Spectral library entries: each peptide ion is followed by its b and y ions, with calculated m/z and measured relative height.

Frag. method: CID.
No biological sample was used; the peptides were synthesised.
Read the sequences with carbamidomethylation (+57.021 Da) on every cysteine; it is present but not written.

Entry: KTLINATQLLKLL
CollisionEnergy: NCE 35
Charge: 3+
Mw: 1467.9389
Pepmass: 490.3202
mz_array: [243.6861, 245.1860, 300.2282, 321.2027, 343.2340, 364.2574, 371.7265, 373.2809, 414.7813, 435.7558, 450.2999, 456.3181, 507.3213, 548.8398, 563.8633, 570.3610, 599.4490, 612.8873, 641.3981, 669.4294, 670.9292, 727.5076, 742.4457, 870.5043, 983.5884, 1096.6725]
intensity_array: [2, 9, 4, 2, 3, 7, 12, 8, 4, 13, 4, 5, 2, 9, 3, 3, 19, 36, 5, 100, 19, 10, 5, 4, 2, 3]
annotation: ["y4²⁺", "y2", "y5²⁺", "b6²⁺", "b3", "y6²⁺", "b7²⁺", "y3", "y7²⁺", "b8²⁺", "y8²⁺", "b4", "y9²⁺", "b10²⁺", "y10²⁺", "b5", "y5", "b11²⁺", "b6", "b12²⁺", "y12²⁺", "y6", "b7", "b8", "b9", "b10"]

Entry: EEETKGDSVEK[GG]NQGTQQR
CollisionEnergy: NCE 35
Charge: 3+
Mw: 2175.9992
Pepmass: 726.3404
mz_array: [259.0925, 303.1775, 359.1855, 388.1351, 416.2070, 431.2361, 488.2169, 489.1827, 532.2838, 537.2759, 589.3052, 601.7972, 617.2777, 651.3315, 673.8071, 674.2991, 694.8475, 717.3638, 730.8286, 752.3610, 780.8717, 789.3261, 794.8579, 823.3687, 831.4067, 844.9192, 873.8925, 876.3582, 895.4430, 937.9218, 959.9643, 975.4266, 1001.9510, 1024.4856, 1073.5447, 1104.4691, 1202.5873, 1346.6071, 1460.6499]
intensity_array: [2, 10, 5, 2, 3, 18, 2, 5, 15, 37, 100, 13, 4, 4, 6, 11, 32, 38, 3, 4, 25, 9, 20, 3, 40, 12, 5, 3, 20, 6, 13, 9, 10, 2, 6, 10, 4, 2, 1]
annotation: ["b2", "y2", "y6²⁺", "b3", "y7²⁺", "y3", "b9²⁺", "b4", "y4", "y8²⁺", "y5", "y9²⁺", "b5", "y10²⁺", "b11²⁺", "b6", "y11²⁺", "y6", "b12²⁺", "y12²⁺", "y13²⁺", "b7", "b13²⁺", "b14²⁺", "y7", "y14²⁺", "b15²⁺", "b8", "y15²⁺", "b16²⁺", "y16²⁺", "b9", "b17²⁺", "y17²⁺", "y8", "b10", "y9", "b11", "b12"]

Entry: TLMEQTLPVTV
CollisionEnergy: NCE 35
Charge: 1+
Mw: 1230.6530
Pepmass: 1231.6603
mz_array: [415.2551, 475.2221, 528.3392, 603.2807, 629.3868, 704.3284, 757.4454, 817.4124, 886.4880, 914.4652, 1013.5336, 1114.5813]
intensity_array: [7, 1, 5, 7, 1, 9, 3, 100, 3, 1, 22, 34]
annotation: ["y4", "b4", "y5", "b5", "y6", "b6", "y7", "b7", "y8", "b8", "b9", "b10"]

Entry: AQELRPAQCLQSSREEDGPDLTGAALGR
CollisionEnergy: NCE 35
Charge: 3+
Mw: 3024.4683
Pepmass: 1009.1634
mz_array: [487.2987, 527.7585, 544.3202, 584.3006, 598.3307, 645.3679, 758.4519, 766.4206, 778.8868, 813.4125, 822.4028, 865.9188, 873.4789, 877.9338, 894.4792, 929.9481, 942.4551, 970.5316, 986.4902, 999.9685, 1027.5531, 1028.4792, 1054.5099, 1066.5055, 1077.0056, 1134.5192, 1142.5801, 1167.5939, 1191.0612, 1214.5797, 1271.6227, 1295.6525, 1305.6143, 1341.1328, 1382.6846, 1397.6748, 1400.6652, 1426.1855]
intensity_array: [1, 1, 2, 2, 4, 2, 48, 1, 2, 6, 3, 2, 4, 2, 5, 3, 17, 8, 2, 100, 93, 52, 2, 3, 1, 57, 6, 3, 2, 20, 3, 3, 2, 4, 3, 2, 2, 5]
annotation: ["y5", "b9²⁺", "y6", "b10²⁺", "b5", "y7", "y8", "b7", "y15²⁺", "b14²⁺", "y16²⁺", "y17²⁺", "y9", "b15²⁺", "b8", "y18²⁺", "b16²⁺", "y10", "y19²⁺", "b17²⁺", "y11", "b18²⁺", "b9", "y20²⁺", "b19²⁺", "b20²⁺", "y12", "b10", "b21²⁺", "y23²⁺", "y13", "b11", "b24²⁺", "b25²⁺", "b12", "b26²⁺", "y14", "b27²⁺"]